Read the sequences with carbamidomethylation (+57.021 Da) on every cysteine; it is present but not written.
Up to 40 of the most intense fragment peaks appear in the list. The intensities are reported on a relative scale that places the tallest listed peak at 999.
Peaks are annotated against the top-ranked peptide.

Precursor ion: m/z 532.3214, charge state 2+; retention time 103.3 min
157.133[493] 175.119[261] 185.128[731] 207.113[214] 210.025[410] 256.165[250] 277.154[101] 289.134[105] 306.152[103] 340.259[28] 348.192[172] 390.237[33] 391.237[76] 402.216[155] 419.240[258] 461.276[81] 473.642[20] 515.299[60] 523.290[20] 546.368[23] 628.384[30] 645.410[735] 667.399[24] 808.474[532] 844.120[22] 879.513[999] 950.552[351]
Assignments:
- 157.133: a2
- 175.119: y1
- 185.128: b2
- 256.165: b3
- 277.154: internal YL
- 289.134: y2-NH3
- 340.259: internal LIL
- 348.192: internal AYL
- 390.237: internal YLI
- 402.216: y3-NH3
- 419.240: y3
- 461.276: internal AYLI
- 515.299: y4-NH3
- 628.384: y5-NH3
- 645.410: y5
- 808.474: y6
- 879.513: y7
- 950.552: y8
Matches:
* LAAYLILMR (confidence 0.99)
Formula: C50H86N12O11S | Calculated mass: 1062.6260 Da | Error: +2.1 ppm | Cleavages seen: 6 of 8 | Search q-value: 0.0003 | Neutral mass: 1062.628 Da | Order taken from the database: L7-M8

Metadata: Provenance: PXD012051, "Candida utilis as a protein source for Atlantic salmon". The sample originates from Salmo salar. Plasma diluted to 40 µg protein, in-solution trypsin digestion, ZipTip C18 cleanup; nanoLC on 50 cm Acclaim PepMap C18 coupled to Q Exactive, DDA top-10 HCD, label-free MS1 quantification with MaxQuant. Sample conditions: material: blood plasma. Enzymatic digestion was performed using trypsin. The instrument in this experiment was Q Exactive.